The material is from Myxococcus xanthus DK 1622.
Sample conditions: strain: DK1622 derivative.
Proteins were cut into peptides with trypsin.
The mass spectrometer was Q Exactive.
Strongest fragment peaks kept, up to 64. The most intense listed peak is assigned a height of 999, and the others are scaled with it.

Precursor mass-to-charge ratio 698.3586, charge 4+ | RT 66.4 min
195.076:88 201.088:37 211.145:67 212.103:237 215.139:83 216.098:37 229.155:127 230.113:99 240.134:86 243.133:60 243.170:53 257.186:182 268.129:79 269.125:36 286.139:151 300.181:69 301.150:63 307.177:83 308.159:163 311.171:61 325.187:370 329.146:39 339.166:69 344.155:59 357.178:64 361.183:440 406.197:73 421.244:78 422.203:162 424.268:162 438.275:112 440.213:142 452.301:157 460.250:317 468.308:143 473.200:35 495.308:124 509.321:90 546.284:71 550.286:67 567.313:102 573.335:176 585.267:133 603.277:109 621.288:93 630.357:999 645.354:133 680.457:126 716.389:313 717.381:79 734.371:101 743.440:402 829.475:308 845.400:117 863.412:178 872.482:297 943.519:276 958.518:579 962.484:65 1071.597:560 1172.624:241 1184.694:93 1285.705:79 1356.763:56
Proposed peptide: EGVATYLEVADANTALTQAEIGLVGER
Probability correct: 0.99
Other possibilities: nothing close
Modifications: none
Chemical formula: C120H196N32O44
Matched intensity: 51%
Bond coverage: 15 of 26
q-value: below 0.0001
Explained peaks:
m/z 630.357: y6
m/z 361.183: y3
m/z 743.440: y7
m/z 460.250: y4
m/z 872.482: y8
m/z 943.519: y9
m/z 1172.624: y11
m/z 212.103: internal TQ-H2O
m/z 863.412: b8
m/z 573.335: y5
m/z 286.139: b3
m/z 440.213: b5-H2O
m/z 845.400: b8-H2O
m/z 603.277: b6-H2O
m/z 734.371: b7
m/z 230.113: internal TQ
m/z 621.288: b6
m/z 215.139: internal LT
m/z 1285.705: y12
m/z 268.129: b3-H2O
m/z 406.197: internal YLE
m/z 339.166: b4-H2O
m/z 962.484: b9
m/z 357.178: b4
m/z 301.150: internal TQA
m/z 243.133: internal LE
m/z 344.155: y3-NH3
m/z 329.146: internal QAE
m/z 216.098: internal NT
m/z 201.088: internal AE